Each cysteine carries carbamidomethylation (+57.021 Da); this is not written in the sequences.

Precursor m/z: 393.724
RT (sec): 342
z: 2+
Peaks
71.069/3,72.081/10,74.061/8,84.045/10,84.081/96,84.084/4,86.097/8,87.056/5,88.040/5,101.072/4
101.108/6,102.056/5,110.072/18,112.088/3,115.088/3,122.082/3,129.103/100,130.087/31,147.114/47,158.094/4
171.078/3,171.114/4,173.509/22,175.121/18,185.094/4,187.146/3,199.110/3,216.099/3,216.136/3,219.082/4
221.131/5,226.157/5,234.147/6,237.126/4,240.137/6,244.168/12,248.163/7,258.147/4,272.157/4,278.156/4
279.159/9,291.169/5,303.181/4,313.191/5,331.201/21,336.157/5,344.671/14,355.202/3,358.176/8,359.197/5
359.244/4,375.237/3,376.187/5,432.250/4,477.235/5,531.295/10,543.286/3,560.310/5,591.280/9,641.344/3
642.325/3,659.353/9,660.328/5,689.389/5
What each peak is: 147.114 [y1]; 234.147 [y2]; 331.201 [y3]; 432.250 [y4]; 689.389 [y6]; 226.157 [b2]; 355.202 [b3]; 129.103 [y1-H2O]; 130.087 [y1-NH3]; 216.136 [y2-H2O]; 313.191 [y3-H2O]; 543.286 [y5-H2O]; 359.197 [int(KET)]; 74.061 [T immonium]; 84.045 [E-H2O immonium]; 84.081 [K-NH3 immonium]; 101.108 [K immonium]; 102.056 [E immonium]
Interpretation: PKETPSK - 99%
Modified residues: none; Elemental formula: C34H59N9O12; Species: Saccharomyces cerevisiae; Measured neutral mass: 785.433 Da; Stretches of unproven order: none

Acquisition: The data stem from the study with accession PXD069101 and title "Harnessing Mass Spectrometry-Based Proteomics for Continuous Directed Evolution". The sample under study is from Saccharomyces cerevisiae. Yeast OrthoRep populations carrying the Arabidopsis methionine synthases AtMS1 or AtMS2 were continuously evolved under rising selenomethionine in methionine-free medium. Label-free untargeted proteomics compared evolved with unevolved (starter) populations of each enzyme to assess target enzyme abundance and host methionine metabolic adaptation. Sample details: method: nano C18 LC, Orbitrap Fusion DDA, label-free. Digestion of the proteins employed trypsin. Fragmentation = HCD.